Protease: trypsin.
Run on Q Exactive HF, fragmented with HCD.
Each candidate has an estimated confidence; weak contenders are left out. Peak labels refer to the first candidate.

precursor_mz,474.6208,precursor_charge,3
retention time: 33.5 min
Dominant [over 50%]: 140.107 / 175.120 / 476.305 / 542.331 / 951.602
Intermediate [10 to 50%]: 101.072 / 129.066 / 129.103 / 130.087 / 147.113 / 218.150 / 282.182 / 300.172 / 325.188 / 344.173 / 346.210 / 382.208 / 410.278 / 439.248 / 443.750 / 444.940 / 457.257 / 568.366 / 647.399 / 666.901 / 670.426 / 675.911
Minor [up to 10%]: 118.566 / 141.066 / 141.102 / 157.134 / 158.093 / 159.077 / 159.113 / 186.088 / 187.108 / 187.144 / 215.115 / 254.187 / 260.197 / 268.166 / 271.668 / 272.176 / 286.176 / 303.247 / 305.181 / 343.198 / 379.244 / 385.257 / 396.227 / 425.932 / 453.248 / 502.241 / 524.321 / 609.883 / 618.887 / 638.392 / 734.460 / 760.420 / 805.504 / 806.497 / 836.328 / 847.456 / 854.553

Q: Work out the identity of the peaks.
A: 147.11: y1 +K | 218.15: y2 +A | 346.21: y4 +GA | 542.33: y6 +PV | 271.67: y6++ | 670.43: y7 +K | 854.55: y8 +K(+56.03) | 951.60: y9 +P | 476.31: y9++ | 568.37: y10++ +K(+56.03) | 618.89: y11++ +T | 647.40: y12++ +G | 675.91: y13++ +G | 129.07: b2 +AG | 186.09: b3 +G | 129.10: y1-H2O | 130.09: y1-NH3 | 609.88: y11-H2O++ | 638.39: y12-H2O++ | 666.90: y13-H2O++ | 453.25: b5-H2O | 101.07: a2 | 158.09: a3 | 141.07: internal GT-H2O | 159.08: internal GT | 254.19: internal K(+56.03)P-CO | 268.17: internal TK(+56.03)-H2O | 282.18: internal K(+56.03)P | 286.18: internal TK(+56.03) | 325.19: internal PVGA | 343.20: internal GTK(+56.03) | 396.23: internal PVGAA | 410.28: internal PK(+56.03)K

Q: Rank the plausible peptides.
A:
  AGGTK(+56.03)PK(+56.03)KPVGAAK (prob. 90%)

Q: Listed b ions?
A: b2 and b3.

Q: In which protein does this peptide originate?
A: Histone H1.2 (H1-2, P16403), residues 123 to 136.